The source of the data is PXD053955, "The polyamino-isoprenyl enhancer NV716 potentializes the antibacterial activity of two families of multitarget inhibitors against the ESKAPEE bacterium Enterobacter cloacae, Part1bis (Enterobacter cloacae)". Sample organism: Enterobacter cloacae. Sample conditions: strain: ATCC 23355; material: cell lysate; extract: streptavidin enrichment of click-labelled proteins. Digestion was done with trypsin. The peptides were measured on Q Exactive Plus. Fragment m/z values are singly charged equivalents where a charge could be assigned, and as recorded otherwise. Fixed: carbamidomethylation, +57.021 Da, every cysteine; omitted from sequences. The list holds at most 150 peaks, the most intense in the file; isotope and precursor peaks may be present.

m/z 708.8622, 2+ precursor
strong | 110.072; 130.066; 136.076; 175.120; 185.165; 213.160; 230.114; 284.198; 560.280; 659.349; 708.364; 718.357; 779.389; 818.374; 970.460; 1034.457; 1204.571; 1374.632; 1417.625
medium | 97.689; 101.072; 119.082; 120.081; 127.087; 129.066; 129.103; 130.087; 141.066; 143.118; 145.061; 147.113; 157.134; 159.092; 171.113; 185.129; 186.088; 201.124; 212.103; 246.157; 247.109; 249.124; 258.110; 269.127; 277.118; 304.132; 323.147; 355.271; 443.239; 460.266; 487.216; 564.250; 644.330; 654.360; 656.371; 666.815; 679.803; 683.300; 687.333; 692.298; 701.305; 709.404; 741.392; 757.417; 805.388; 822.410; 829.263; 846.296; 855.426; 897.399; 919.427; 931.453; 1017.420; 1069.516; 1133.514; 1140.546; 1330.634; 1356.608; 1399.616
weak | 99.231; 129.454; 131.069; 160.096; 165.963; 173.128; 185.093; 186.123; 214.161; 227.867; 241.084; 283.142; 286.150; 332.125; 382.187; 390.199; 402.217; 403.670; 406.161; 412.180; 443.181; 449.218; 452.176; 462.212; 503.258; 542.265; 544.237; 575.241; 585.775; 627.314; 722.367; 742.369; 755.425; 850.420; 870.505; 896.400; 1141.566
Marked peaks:
m/z 175.120: y1
m/z 185.165: a2
m/z 213.160: b2
m/z 214.161: b2 M+1
m/z 284.198: b3
m/z 286.150: y2-H2O
m/z 654.360: y6-CH4SO
m/z 718.357: y6
m/z 741.392: y7-CH4SO
m/z 779.389: b8-NH3
m/z 805.388: y7
m/z 850.420: b9-NH3
m/z 919.427: y8
m/z 970.460: y9-CH4SO
m/z 1017.420: y9-NH3
m/z 1034.457: y9
m/z 1133.514: y10
m/z 1204.571: y11
Putative peptide: IVAVDNSPAM[+15.9949]VER
Confidence: 99%
Other contenders: nothing close
Share of listed intensity explained: 29% | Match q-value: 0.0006 | Stretches of unproven order: I1-V2, P8-E12